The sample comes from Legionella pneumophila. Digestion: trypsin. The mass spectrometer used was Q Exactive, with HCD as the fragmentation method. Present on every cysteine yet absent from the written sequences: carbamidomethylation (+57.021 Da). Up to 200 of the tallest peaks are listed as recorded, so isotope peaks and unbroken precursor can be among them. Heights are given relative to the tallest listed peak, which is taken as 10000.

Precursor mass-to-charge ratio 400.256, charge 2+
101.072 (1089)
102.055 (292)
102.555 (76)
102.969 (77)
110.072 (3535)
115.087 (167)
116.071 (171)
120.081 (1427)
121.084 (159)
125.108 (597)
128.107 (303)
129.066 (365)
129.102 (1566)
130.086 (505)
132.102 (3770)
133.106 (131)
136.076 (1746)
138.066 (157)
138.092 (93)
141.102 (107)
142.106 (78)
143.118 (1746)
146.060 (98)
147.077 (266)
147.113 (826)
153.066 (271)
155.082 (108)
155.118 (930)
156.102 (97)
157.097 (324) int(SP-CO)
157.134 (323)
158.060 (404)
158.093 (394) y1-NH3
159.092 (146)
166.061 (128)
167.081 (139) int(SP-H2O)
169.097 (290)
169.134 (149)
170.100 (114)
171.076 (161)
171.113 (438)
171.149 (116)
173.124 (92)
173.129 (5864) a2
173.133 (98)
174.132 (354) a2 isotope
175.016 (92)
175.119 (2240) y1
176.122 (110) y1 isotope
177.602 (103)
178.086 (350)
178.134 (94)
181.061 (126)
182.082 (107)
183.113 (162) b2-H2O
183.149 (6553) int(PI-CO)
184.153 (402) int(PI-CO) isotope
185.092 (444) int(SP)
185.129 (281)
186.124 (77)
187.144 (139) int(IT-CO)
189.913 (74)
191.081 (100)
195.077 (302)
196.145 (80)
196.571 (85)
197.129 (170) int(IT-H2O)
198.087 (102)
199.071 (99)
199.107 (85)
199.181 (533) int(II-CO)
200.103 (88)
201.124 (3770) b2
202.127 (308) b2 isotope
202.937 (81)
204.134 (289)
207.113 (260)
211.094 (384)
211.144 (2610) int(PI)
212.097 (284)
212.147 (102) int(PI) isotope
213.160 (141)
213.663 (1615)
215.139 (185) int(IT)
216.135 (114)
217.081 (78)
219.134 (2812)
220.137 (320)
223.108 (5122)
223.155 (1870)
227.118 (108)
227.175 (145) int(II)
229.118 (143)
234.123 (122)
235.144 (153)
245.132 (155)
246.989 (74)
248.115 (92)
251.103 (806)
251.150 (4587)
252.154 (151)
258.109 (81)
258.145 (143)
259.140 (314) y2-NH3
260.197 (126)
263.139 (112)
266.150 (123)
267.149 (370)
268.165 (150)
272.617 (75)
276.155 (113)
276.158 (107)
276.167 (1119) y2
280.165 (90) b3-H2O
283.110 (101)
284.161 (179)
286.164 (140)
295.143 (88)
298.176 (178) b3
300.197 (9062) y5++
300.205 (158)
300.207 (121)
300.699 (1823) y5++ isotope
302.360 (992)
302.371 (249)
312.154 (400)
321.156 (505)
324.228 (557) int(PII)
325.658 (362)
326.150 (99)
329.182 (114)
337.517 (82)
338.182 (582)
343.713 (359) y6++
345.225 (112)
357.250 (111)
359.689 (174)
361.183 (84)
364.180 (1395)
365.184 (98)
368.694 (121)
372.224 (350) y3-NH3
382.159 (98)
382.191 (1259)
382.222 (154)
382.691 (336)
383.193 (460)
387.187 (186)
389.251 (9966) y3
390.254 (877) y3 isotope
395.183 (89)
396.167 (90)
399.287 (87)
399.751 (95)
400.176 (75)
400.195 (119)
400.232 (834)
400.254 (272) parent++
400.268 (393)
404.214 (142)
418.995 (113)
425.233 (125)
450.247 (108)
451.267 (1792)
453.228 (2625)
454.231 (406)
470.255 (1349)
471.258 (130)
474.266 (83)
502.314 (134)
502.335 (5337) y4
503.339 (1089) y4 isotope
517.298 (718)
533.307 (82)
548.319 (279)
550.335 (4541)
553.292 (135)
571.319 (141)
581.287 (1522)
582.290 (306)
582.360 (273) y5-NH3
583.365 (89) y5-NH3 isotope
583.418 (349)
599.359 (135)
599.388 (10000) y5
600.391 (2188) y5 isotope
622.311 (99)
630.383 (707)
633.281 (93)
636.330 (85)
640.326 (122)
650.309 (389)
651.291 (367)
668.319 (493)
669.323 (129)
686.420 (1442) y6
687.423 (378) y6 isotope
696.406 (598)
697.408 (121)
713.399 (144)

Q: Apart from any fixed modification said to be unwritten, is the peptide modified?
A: No reportable modification.

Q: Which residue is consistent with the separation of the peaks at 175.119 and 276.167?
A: The spacing comes out at 101.048. That corresponds to threonine (T), residue mass 101.048.

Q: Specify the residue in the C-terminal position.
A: Arginine, R.

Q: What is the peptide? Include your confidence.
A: LSPIITR
Match probability: 99%
Could also be: none

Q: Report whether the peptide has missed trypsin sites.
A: Count: 0.